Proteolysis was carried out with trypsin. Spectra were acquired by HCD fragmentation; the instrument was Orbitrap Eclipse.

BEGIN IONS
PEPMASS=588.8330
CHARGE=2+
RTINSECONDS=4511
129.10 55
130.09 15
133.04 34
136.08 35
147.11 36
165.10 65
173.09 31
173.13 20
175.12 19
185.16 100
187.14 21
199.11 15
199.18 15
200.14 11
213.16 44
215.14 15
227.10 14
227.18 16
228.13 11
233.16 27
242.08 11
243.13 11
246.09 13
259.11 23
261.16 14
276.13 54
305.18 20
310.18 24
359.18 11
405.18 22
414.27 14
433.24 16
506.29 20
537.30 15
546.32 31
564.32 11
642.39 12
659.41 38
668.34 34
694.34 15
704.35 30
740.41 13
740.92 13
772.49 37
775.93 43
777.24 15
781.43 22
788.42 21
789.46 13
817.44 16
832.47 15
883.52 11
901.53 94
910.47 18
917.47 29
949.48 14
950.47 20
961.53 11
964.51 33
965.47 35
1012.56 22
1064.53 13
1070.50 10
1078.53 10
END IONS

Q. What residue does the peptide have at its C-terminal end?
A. K, that is, lysine.

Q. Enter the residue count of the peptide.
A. Length: 10 residues.

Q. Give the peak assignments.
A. y1 +K = 147.11; y3 +AS = 305.18; y4 +Q = 433.24; y5 +L = 546.32; y6 +L = 659.41; y7 +L = 772.49; y8 +E = 901.53; b2 +FQ = 276.13; b3 +E = 405.18; y1-H2O = 129.10; y1-NH3 = 130.09; y8-H2O = 883.52; y9-H2O++ = 506.29; b2-NH3 = 259.11

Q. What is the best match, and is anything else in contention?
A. FQELLLQASK (secure)
Looks chimeric with: TKEYTAC(cam)ELMNIYK, charge 3, m/z 588.61; its peaks: y2 = 310.18; y4 = 537.30; y5 = 668.34; b6 = 694.34; y7 = 910.47; y8 = 1070.50